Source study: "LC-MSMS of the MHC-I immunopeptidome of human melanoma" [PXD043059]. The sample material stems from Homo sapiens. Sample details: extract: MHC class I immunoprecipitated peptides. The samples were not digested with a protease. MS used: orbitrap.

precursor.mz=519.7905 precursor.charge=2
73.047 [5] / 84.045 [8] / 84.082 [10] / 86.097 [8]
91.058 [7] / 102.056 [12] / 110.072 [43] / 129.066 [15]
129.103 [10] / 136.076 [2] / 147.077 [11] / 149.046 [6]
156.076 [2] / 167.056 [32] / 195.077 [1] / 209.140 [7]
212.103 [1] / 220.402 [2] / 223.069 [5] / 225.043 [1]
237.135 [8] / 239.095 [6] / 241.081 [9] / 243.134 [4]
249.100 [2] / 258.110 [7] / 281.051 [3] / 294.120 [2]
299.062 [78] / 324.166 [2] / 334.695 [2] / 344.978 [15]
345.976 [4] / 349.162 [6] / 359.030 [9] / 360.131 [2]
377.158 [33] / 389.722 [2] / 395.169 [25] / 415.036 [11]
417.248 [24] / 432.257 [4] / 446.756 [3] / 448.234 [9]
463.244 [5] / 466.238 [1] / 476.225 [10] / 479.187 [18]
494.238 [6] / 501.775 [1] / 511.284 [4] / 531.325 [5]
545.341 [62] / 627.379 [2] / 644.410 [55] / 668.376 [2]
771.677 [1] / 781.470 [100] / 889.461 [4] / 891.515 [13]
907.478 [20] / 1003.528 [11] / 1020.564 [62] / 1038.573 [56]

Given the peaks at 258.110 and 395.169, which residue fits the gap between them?
It works out to 137.059, which fits histidine (H) (residue mass 137.059).

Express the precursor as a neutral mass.
With 1.00728 as the proton mass, (m/z − 1.00728) × 2 = 1037.566 Da.

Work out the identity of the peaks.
{"immonium E-H2O": 84.045, "immonium K-NH3": 84.082, "immonium L/I": 86.097, "a1": 102.056, "immonium H": 110.072, "int HV-CO": 209.140, "int HV": 237.135, "b2-NH3": 241.081, "y2-H2O": 243.134, "b2": 258.110, "b3-H2O": 377.158, "b6++": 389.722, "b3": 395.169, "y3": 417.248, "y7-NH3++": 446.756, "b4-H2O": 476.225, "b4": 494.238, "y4": 545.341, "y5-NH3": 627.379, "y5": 644.410, "y6": 781.470, "b7-H2O": 889.461, "y7-H2O": 891.515, "b7": 907.478, "parent": 1038.573}

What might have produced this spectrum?
EQHVKREL (prob. 99%)

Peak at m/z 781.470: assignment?
It is y6 at m/z 781.470: the last 6 residues (HVKREL), charge 1+.

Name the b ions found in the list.
b2, b3, b4, b6 and b7.